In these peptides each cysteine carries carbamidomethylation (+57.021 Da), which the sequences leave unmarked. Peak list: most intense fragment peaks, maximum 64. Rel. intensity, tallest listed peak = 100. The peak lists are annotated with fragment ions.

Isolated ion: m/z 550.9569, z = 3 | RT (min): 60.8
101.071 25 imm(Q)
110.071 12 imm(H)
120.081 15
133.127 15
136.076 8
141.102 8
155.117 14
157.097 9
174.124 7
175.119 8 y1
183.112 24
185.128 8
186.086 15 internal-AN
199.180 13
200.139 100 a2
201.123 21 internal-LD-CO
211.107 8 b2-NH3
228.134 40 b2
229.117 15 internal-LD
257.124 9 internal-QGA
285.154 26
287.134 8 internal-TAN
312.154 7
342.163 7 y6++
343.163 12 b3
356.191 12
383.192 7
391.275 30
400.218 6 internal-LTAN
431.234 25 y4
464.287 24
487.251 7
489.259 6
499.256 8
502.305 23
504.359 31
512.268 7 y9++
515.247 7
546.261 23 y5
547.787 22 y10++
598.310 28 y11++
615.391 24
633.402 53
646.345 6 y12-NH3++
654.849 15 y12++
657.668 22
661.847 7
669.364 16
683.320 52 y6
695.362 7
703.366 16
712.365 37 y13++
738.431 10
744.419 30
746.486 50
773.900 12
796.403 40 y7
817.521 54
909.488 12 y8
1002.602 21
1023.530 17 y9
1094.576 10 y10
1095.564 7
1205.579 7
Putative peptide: NLDLTANLLHDQGAR
Match confidence: near certain, 99%
PTMs: none | Molecular formula: C69H115N23O24 | Mass error: +0.2 ppm | Share of listed intensity explained: 47% | Bond coverage: 11 of 14 | Source protein: NLR family CARD domain-containing protein 3 (NLRC3, Q7RTR2) | Protein's organism: Homo sapiens

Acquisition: The sample under study is from Homo sapiens. Experimental condition: extract: whole proteome; method: triplex SILAC (light/medium/heavy), basic reversed-phase fractionation, Q Exactive; silac mix: light lenalidomide 1 uM, medium lenalidomide 10 uM, heavy DMSO; fraction: 09. enzyme=trypsin. Fragmentation type: HCD.